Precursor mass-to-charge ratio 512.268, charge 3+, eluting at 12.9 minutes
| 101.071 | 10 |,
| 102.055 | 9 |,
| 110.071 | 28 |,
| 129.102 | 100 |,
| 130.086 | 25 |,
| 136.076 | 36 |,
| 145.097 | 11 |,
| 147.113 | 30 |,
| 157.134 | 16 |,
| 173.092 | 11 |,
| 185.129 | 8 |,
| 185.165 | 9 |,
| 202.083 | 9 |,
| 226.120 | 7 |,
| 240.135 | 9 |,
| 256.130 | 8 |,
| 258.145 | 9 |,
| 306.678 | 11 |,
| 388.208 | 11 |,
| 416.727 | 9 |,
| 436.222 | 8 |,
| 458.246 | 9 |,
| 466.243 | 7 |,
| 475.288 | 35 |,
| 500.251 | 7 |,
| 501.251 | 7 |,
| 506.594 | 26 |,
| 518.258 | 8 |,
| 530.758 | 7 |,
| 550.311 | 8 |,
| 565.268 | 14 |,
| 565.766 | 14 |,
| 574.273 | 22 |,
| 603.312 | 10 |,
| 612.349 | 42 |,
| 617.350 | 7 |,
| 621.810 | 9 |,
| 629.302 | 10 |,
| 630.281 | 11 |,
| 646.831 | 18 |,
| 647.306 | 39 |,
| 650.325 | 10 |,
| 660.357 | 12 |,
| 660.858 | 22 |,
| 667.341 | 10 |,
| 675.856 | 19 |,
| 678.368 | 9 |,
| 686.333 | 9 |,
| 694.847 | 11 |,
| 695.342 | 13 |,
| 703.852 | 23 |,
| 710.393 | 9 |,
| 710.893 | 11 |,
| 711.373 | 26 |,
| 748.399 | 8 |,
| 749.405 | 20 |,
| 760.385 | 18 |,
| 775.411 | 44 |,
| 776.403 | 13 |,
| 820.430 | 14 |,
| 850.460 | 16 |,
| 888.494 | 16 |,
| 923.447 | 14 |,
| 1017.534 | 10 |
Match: KNSSTEIYHSLQK
Est. probability: 0.99
Close rivals: -
Mods: none
Formula: C66H107N19O23
Matched intensity: 67%
Backbone bonds with an ion: 10 of 12
Protein match: LmbE family protein (Celly_3156, F0RE18)
Protein positions: 25-37
Taxon: Cellulophaga lytica
Measured neutral mass: 1533.782 Da
Residues the ladder does not order: S4-T5, L11-Q12
Explained peaks:
| 101.071 | 10 | <imm(Q)>,
| 102.055 | 9 | <imm(E)>,
| 110.071 | 28 | <imm(H)>,
| 129.102 | 100 | <y1-H2O>,
| 130.086 | 25 | <y1-NH3>,
| 136.076 | 36 | <imm(Y)>,
| 145.097 | 11 | <unknown>,
| 147.113 | 30 | <y1>,
| 157.134 | 16 | <unknown>,
| 173.092 | 11 | <unknown>,
| 185.129 | 8 | <unknown>,
| 185.165 | 9 | <unknown>,
| 202.083 | 9 | <internal-NS>,
| 226.120 | 7 | <b2-NH3>,
| 240.135 | 9 | <unknown>,
| 256.130 | 8 | <unknown>,
| 258.145 | 9 | <y2-NH3>,
| 306.678 | 11 | <y5^2>,
| 388.208 | 11 | <y6^2>,
| 416.727 | 9 | <unknown>,
| 436.222 | 8 | <unknown>,
| 458.246 | 9 | <unknown>,
| 466.243 | 7 | <internal-HSLQ>,
| 475.288 | 35 | <y4>,
| 500.251 | 7 | <b5-H2O>,
| 501.251 | 7 | <unknown>,
| 506.594 | 26 | <parent-NH3^3>,
| 518.258 | 8 | <b5>,
| 530.758 | 7 | <b9^2>,
| 550.311 | 8 | <unknown>,
| 565.268 | 14 | <b10-H2O^2>,
| 565.766 | 14 | <b10-NH3^2>,
| 574.273 | 22 | <b10^2>,
| 603.312 | 10 | <y10^2>,
| 612.349 | 42 | <y5>,
| 617.350 | 7 | <unknown>,
| 621.810 | 9 | <b11-H2O^2>,
| 629.302 | 10 | <unknown>,
| 630.281 | 11 | <unknown>,
| 646.831 | 18 | <y11^2>,
| 647.306 | 39 | <b6>,
| 650.325 | 10 | <unknown>,
| 660.357 | 12 | <unknown>,
| 660.858 | 22 | <unknown>,
| 667.341 | 10 | <unknown>,
| 675.856 | 19 | <unknown>,
| 678.368 | 9 | <unknown>,
| 686.333 | 9 | <b12-NH3^2>,
| 694.847 | 11 | <b12^2>,
| 695.342 | 13 | <y12-NH3^2>,
| 703.852 | 23 | <y12^2>,
| 710.393 | 9 | <unknown>,
| 710.893 | 11 | <unknown>,
| 711.373 | 26 | <unknown>,
| 748.399 | 8 | <unknown>,
| 749.405 | 20 | <unknown>,
| 760.385 | 18 | <b7>,
| 775.411 | 44 | <y6>,
| 776.403 | 13 | <unknown>,
| 820.430 | 14 | <unknown>,
| 850.460 | 16 | <unknown>,
| 888.494 | 16 | <y7>,
| 923.447 | 14 | <b8>,
| 1017.534 | 10 | <y8>

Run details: The study covers Cellulophaga lytica and Pseudosulfitobacter pseudonitzschiae. The sample: material: cells from agar colonies; medium: RMAR agar (1.2% agar). The proteins underwent trypsin digestion. MS2 spectra: HCD, acquired on Orbitrap Exploris 480.